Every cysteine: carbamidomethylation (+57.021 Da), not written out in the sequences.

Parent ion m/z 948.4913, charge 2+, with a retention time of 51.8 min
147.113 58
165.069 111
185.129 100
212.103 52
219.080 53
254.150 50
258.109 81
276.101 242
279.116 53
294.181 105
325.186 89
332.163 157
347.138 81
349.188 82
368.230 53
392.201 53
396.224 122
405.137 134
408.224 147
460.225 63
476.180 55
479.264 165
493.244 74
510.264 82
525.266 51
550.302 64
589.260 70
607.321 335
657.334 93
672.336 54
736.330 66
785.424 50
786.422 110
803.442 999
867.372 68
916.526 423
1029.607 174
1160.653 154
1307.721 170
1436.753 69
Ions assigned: 147.113: y1; 294.181: y2; 408.224: y3; 479.264: y4; 550.302: y5; 607.321: y6; 803.442: y8; 916.526: y9; 1029.607: y10; 1160.653: y11; 1307.721: y12; 1436.753: y13; 185.129: b2; 332.163: b3; 460.225: b4; 589.260: b5; 736.330: b6; 867.372: b7; 786.422: y8-NH3; 396.224: b4-CH4SO; 525.266: b5-CH4SO; 672.336: b6-CH4SO; 219.080: int AM(ox); 254.150: int PVG; 258.109: int QE; 276.101: int M(ox)Q; 279.116: int FM; 325.186: int PVGA; 347.138: int AM(ox)Q; 392.201: int FMI; 476.180: int AM(ox)QE; 510.264: int PVGAAN
Assignment: LAM(ox)QEFMILPVGAANFK (99%)
Monoisotopic mass: 1894.9685 Da
Explained intensity: 88%
Bond coverage: 14 of 16
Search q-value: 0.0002
Source protein: phosphopyruvate hydratase (ENO1, A0A8P0PFC0)
Location: 169-185
Species: Canis lupus
Order not shown by the fragments: L1-A2, P10-V11

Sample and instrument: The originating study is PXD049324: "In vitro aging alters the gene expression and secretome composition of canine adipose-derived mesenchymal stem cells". The sample was obtained from Canis lupus familiaris. Recorded for this sample: strain: adipose-derived mesenchymal stem cells; material: secretome (conditioned culture medium); health: healthy donor; medium: serum-free DMEM low glucose, 48 h; extract: TCA/deoxycholate protein precipitation, trypsin digest. The enzyme used for digestion was trypsin. The peptides were measured on Q Exactive Plus.